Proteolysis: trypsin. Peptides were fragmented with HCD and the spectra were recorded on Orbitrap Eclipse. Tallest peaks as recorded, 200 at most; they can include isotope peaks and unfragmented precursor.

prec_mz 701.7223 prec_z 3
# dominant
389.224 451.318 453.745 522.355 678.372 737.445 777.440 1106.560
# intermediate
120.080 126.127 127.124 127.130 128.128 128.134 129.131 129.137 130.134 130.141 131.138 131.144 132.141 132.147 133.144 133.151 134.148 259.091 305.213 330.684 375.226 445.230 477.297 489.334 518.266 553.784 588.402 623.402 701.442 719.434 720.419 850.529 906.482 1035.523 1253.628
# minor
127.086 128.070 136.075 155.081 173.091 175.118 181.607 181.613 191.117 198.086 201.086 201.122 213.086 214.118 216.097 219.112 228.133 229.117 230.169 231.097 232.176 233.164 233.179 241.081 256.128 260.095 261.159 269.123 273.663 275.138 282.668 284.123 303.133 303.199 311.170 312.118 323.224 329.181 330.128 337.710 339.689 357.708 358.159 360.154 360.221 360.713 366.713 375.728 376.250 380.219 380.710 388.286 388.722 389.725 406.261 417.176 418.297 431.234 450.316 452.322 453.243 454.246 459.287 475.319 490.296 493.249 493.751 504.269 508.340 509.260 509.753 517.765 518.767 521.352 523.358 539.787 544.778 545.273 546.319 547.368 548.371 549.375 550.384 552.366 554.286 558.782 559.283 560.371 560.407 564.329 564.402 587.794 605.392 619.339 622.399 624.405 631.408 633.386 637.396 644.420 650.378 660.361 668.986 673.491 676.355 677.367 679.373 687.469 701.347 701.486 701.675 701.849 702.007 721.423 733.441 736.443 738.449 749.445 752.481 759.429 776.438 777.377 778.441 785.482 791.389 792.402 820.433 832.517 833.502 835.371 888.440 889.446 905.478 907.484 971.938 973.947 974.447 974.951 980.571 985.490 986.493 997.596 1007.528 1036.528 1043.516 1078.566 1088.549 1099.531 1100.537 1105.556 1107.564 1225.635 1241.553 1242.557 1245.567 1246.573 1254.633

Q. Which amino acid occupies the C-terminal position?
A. K (lysine).

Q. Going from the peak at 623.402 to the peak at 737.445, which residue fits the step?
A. Gap of 114.043 observed, consistent with residue mass 114.043 for asparagine (N).

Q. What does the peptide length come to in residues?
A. Its length is 14 residues.

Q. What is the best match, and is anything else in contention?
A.
1. (+304.21)-TASNVEEAFINTAK(+304.21) - secure, 99%

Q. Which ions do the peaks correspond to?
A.
- F immonium, 120.080
- reporter, 126.127
- reporter, 127.124
- reporter, 127.130
- reporter, 128.128
- reporter, 128.134
- reporter, 129.131
- reporter, 129.137
- reporter, 130.134
- reporter, 130.141
- reporter, 131.138
- reporter, 131.144
- reporter, 132.141
- reporter, 132.147
- reporter, 133.144
- reporter, 133.151
- reporter, 134.148
- int TA-H2O, 155.081
- int TA, 173.091
- int AF-CO, 191.117
- int NT-H2O, 198.086
- int EA, 201.086
- int VE-CO, 201.122
- int NV, 214.118
- int NT, 216.097
- int AF, 219.112
- int IN, 228.133
- int VE, 229.117
- int EE-CO, 231.097
- int FI-CO, 233.164
- int EE-H2O, 241.081
- int EE, 259.091
- int EE iso1, 260.095
- int FI, 261.159
- y3-H2O^2+, 303.199
- cleaved tag, 305.213
- int INT-H2O, 311.170
- int EEA-H2O, 312.118
- int INT, 329.181
- int EEA, 330.128
- int VEE, 358.159
- y4-H2O^2+, 360.221
- y4-NH3^2+, 360.713
- b1, 406.261
- y1, 451.318
- y1 iso1, 452.322
- b2-H2O, 459.287
- b2, 477.297
- y6-H2O^2+, 490.296
- y2, 522.355
- y2 iso1, 523.358
- b3-H2O, 546.319
- b3, 564.329
- y3-H2O, 605.392
- y3, 623.402
- y3 iso1, 624.405
- a4, 650.378
- b4-H2O, 660.361
- b4, 678.372
- b4 iso1, 679.373
- y4-H2O, 719.434
- y4-NH3, 720.419
- y4-NH3 iso1, 721.423
- y4, 737.445
- y4 iso1, 738.449
- a5, 749.445
- b5-H2O, 759.429
- b5, 777.440
- b5 iso1, 778.441
- y5-H2O, 832.517
- y5-NH3, 833.502
- y5, 850.529
- b6, 906.482
- b6 iso1, 907.484
- y6-NH3, 980.571
- y6, 997.596
- a7, 1007.528
- b7, 1035.523
- b7 iso1, 1036.528
- a8, 1078.566
- b8-H2O, 1088.549
- b8, 1106.560
- b8 iso1, 1107.564
- a9, 1225.635
- b9, 1253.628
- b9 iso1, 1254.633

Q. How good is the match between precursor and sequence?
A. Compared with the calculated m/z (701.7241), the error amounts to -2.6 ppm.

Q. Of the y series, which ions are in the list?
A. y1, y2, y3, y4, y5 and y6.

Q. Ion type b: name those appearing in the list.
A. b1, b2, b3, b4, b5, b6, b7, b8 and b9.